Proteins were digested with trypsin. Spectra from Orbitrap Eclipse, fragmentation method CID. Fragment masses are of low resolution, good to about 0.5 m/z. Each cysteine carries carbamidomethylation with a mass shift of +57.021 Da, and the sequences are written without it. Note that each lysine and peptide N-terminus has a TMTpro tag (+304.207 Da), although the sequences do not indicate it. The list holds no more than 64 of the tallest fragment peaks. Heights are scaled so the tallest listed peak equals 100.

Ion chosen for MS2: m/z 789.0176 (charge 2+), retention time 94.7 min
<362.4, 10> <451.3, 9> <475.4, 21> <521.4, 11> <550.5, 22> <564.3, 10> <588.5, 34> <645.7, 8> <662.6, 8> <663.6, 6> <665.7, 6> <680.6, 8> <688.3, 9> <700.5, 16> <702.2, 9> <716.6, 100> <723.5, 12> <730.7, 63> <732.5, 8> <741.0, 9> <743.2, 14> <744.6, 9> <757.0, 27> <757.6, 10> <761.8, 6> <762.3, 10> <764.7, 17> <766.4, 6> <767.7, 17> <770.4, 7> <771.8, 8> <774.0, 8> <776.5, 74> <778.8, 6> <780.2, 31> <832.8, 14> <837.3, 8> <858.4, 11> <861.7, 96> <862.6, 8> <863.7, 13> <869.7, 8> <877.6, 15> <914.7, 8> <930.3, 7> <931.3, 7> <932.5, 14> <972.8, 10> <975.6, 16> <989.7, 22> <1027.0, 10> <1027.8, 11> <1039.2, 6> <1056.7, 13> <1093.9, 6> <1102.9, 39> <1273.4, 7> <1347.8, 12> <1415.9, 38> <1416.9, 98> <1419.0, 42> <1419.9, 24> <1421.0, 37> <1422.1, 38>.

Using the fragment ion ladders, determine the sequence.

The 2+ precursor ion, m/z 789.0176, has neutral mass 1576.021 Da.

Reading the y ions from the C-terminus, with water plus a proton (19.018) as the start:
y2 550.5: +531.5 = a gap (could be K(+304.21) + V, in either order)
y3 663.6: +113.1 = L/I
y4 764.7: +101.1 = T
y5 861.7: +97.0 = P
y6 989.7: +128.0 = Q
y7 1102.9: +113.2 = L/I
From the final y ion to the full peptide (MH+): 474.1 = a gap (could be A + V, or G + L/I, after taking off the terminal +304.21, in either order)

Stepping through the b ions from the N-terminus, beginning from a proton (1.007):
b1 362.4: +361.4 = G with the terminal +304.21
b2 475.4: +113.0 = L/I
b3 588.5: +113.1 = L/I
b4 716.6: +128.1 = Q
b6 914.7: +198.1 = a gap (could be P + T, or V + V, in either order)
b7 1027.8: +113.1 = L/I
Gap from the last b ion to MH+ - H2O: 531.2 = a gap (could be K(+304.21) + V, in either order)

Result: GLLQPTL[531.5 Da], incomplete where a mass is shown. Each L may be isoleucine.

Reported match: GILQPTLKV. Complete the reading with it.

Gap 531.5 -> K(+304.21)V (531.371)
Total: 1576.021 Da calculated, 1576.021 Da from the precursor.

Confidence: high
Peak annotations: y2 (550.5), y3 (663.6), y4 (764.7), y5 (861.7), y6 (989.7), y7 (1102.9), b1 (362.4), b2 (475.4), b3 (588.5), b4 (716.6), b6 (914.7), b7 (1027.8), b8++ (730.7), y6-NH3 (972.8), prec-H2O++ (780.2), y5 M+1 (862.6)